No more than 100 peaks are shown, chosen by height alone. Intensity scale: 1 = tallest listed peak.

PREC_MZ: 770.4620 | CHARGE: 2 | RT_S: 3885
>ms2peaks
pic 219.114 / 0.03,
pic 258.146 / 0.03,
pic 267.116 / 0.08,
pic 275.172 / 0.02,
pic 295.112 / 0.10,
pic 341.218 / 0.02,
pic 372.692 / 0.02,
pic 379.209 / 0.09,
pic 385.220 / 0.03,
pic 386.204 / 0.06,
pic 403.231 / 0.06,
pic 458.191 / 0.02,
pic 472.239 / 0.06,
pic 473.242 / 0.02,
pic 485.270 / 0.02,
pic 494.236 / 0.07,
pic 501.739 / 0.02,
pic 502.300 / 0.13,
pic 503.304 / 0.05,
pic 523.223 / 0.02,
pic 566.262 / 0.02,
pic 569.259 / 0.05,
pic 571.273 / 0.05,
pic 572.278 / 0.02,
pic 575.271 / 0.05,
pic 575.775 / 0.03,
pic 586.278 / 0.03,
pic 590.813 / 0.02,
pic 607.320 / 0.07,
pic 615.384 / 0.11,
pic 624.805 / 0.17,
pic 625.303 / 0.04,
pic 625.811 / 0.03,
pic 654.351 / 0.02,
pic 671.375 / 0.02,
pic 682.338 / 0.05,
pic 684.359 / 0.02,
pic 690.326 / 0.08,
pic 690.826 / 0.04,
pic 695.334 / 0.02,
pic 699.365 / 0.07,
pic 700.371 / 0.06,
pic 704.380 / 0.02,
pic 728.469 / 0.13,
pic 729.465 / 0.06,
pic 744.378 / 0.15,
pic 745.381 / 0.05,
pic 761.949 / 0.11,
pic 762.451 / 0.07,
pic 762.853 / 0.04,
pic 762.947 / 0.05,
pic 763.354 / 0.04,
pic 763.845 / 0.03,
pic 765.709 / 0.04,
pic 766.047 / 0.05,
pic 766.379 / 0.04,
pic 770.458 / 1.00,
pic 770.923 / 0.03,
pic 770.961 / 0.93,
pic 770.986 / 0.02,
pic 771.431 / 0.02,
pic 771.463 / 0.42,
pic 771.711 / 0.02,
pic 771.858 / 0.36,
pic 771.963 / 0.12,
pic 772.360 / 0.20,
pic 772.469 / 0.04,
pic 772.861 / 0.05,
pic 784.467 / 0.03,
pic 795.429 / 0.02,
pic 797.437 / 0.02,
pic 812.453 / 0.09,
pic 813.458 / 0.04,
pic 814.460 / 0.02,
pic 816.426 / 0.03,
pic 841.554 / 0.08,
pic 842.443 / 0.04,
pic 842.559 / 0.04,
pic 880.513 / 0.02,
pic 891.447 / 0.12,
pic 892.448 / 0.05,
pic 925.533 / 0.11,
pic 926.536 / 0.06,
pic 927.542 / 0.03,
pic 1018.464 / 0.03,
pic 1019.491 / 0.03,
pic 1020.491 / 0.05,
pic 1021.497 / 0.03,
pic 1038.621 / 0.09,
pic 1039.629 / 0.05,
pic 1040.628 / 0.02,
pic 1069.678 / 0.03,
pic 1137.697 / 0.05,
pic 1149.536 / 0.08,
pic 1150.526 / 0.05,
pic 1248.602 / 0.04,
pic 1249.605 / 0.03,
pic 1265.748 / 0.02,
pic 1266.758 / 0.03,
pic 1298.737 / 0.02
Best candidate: KLDDNLLLIVQQK (99%)
Elemental formula: C69H122N18O21
Theoretical neutral mass: 1538.9032 Da
Intensity explained: 60%
Bond coverage: 9 of 12
Order taken from the database: K1-L2, Q12-K13
Peak assignments: 275.172 -> y2 | 403.231 -> y3 | 502.300 -> y4 | 615.384 -> y5 | 728.469 -> y6 | 841.554 -> y7 | 1298.737 -> y11 | 472.239 -> b4 | 586.278 -> b5 | 699.365 -> b6 | 812.453 -> b7 | 925.533 -> b8 | 1038.621 -> b9 | 1137.697 -> b10 | 1265.748 -> b11 | 258.146 -> y2-NH3 | 385.220 -> y3-H2O | 386.204 -> y3-NH3 | 485.270 -> y4-NH3 | 569.259 -> b5-NH3 | 682.338 -> b6-NH3 | 795.429 -> b7-NH3 | 671.375 -> a6 | 761.949 -> precursor-NH3++ | 770.458 -> precursor++ | 341.218 -> int(NLL) | 458.191 -> int(LDDN) | 473.242 -> b4 M+1 | 503.304 -> y4 M+1 | 700.371 -> b6 M+1 | 762.451 -> precursor-NH3++ M+1 | 762.947 -> precursor-NH3++ M+2 | 770.961 -> precursor++ M+1 | 771.463 -> precursor++ M+2 | 771.963 -> precursor++ M+3 | 813.458 -> b7 M+1 | 814.460 -> b7 M+2 | 842.559 -> y7 M+1 | 926.536 -> b8 M+1 | 927.542 -> b8 M+2 | 1039.629 -> b9 M+1 | 1040.628 -> b9 M+2 | 1266.758 -> b11 M+1

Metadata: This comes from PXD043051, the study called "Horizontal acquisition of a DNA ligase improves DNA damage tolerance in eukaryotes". In terms of species, the sample is from Adineta vaga. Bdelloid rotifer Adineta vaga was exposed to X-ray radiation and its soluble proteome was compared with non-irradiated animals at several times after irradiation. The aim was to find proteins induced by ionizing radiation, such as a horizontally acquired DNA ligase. Recorded for this sample: material: whole animal soluble protein extract. Protein cleavage by trypsin. For these measurements the instrument was timsTOF Pro.